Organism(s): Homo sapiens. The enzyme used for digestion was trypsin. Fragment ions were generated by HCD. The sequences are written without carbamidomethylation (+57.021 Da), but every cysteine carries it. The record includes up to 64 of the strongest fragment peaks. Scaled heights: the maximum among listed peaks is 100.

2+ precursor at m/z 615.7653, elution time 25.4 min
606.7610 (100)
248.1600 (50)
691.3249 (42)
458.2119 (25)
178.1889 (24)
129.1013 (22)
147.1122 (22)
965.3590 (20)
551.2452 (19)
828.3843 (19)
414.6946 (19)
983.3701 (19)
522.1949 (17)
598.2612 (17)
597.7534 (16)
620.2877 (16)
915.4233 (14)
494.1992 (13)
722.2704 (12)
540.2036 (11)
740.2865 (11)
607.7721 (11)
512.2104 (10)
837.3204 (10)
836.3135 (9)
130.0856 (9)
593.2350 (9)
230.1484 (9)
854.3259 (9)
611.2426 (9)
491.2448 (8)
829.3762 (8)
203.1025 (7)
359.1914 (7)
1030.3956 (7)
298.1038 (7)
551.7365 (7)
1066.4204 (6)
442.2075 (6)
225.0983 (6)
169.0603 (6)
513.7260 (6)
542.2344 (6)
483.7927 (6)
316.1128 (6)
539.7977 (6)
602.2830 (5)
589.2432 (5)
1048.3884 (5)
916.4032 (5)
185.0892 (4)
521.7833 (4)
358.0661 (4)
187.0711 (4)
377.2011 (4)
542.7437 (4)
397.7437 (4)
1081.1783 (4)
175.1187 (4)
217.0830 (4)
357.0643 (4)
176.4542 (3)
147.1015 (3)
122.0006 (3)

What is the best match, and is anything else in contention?
EGESHAENETK, 99%

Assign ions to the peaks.
129.1013 is y1-H2O; 130.0856 is y1-NH3; 147.1122 is y1; 169.0603 is b2-H2O; 187.0711 is b2; 217.0830 is int(ES); 225.0983 is int(SH); 230.1484 is y2-H2O; 248.1600 is y2; 298.1038 is b3-H2O; 316.1128 is b3; 359.1914 is y3-H2O; 377.2011 is y3; 414.6946 is y7++; 458.2119 is y8++; 491.2448 is y4; 512.2104 is a5; 513.7260 is y9-H2O++; 522.1949 is b5-H2O; 540.2036 is b5; 542.2344 is y10-H2O++; 551.2452 is y10++; 593.2350 is b6-H2O; 602.2830 is y5-H2O; 606.7610 is p-H2O++; 611.2426 is b6; 620.2877 is y5; 691.3249 is y6; 722.2704 is b7-H2O; 740.2865 is b7; 828.3843 is y7; 836.3135 is b8-H2O; 837.3204 is b8-H2O iso1; 854.3259 is b8; 915.4233 is y8; 965.3590 is b9-H2O; 983.3701 is b9

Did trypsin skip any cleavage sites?
Zero missed sites.

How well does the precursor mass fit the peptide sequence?
Calculated m/z: 615.7653; error: 0.0 ppm.